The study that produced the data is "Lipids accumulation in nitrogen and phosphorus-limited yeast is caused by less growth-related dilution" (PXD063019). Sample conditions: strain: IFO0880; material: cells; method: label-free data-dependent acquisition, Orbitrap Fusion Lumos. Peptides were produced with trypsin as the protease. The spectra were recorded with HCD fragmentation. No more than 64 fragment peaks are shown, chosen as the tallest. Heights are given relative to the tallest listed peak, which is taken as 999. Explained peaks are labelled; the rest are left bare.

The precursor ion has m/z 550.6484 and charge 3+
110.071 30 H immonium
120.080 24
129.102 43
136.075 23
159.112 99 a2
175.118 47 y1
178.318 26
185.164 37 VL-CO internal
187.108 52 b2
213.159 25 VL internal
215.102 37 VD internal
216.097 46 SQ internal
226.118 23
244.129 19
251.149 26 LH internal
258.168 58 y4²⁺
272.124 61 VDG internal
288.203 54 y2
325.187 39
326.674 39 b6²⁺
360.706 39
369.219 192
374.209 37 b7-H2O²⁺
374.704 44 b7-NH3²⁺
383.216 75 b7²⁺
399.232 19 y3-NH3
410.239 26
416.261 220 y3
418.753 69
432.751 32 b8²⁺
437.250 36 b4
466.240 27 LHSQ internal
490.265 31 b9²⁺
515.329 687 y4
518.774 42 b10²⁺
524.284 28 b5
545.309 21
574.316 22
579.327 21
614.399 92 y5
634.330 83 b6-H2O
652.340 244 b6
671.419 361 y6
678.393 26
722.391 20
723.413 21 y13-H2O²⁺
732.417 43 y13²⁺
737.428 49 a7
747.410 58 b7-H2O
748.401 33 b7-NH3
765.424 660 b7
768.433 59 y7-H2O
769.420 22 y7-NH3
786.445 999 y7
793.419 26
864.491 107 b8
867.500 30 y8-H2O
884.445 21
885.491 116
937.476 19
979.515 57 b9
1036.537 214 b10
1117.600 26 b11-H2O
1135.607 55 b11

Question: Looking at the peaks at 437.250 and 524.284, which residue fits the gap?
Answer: The match is serine (S): gap 87.034, residue mass 87.032.

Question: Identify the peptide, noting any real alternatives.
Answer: SVLHSQLVDGVVQLR
Probability: 99%

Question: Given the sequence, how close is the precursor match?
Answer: Calculation gives m/z 550.6493, hence an error of -1.6 ppm.